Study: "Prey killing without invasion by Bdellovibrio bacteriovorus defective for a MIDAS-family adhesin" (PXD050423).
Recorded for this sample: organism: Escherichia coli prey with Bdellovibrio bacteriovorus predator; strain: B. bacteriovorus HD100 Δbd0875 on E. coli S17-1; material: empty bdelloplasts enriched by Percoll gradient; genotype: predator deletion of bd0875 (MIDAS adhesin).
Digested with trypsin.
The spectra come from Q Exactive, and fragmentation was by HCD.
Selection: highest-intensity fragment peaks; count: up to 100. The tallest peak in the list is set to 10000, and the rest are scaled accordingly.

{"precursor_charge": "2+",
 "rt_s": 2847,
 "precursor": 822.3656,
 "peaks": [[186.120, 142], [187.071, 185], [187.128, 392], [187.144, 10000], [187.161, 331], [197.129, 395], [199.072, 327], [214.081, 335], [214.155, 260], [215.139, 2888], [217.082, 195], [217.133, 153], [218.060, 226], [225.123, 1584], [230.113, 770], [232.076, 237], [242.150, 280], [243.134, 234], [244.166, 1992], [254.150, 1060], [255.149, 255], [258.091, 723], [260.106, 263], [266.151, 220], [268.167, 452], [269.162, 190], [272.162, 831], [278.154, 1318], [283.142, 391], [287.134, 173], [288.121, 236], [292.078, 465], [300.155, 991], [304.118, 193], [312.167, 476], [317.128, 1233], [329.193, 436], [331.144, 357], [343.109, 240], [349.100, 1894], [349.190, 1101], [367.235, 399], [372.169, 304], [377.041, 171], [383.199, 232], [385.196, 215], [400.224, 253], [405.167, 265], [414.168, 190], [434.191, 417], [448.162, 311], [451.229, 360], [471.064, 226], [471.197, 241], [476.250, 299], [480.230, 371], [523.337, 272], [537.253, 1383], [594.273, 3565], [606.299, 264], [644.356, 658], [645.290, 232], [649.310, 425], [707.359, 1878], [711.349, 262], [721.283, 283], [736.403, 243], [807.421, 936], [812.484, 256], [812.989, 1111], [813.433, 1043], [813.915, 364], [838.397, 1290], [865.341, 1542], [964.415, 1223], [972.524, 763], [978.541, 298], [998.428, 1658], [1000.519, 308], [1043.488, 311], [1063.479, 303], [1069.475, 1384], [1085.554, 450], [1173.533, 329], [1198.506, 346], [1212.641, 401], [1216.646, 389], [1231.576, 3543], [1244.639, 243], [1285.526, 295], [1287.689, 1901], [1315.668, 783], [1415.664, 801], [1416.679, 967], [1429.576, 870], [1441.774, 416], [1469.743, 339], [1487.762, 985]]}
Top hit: TIGSSEAC(+57.02)MLGGMAMK (99%)
PTMs: carbamidomethylation on C8
Formula: C65H114N18O23S4
Monoisotopic mass: 1642.7187 Da
Matched intensity: 48%
Backbone bonds with an ion: 13 of 15
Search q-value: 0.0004
Precursor neutral mass: 1642.717 Da
Specificity: one end was not made by the enzyme
What each peak is:
278.154 y_2
349.190 y_3
480.230 y_4
537.253 y_5
594.273 y_6
707.359 y_7
838.397 y_8
998.428 y_9
1069.475 y_10
1198.506 y_11
1285.526 y_12
1429.576 y_14
215.139 b_2
272.162 b_3
197.129 b_2-H2O
254.150 b_3-H2O
187.144 a_2
244.166 a_3
199.072 internal SE-H2O
217.082 internal SE
232.076 internal AC(+57.02)
260.106 internal GMA
288.121 internal SEA
292.078 internal C(+57.02)M
317.128 internal GGMA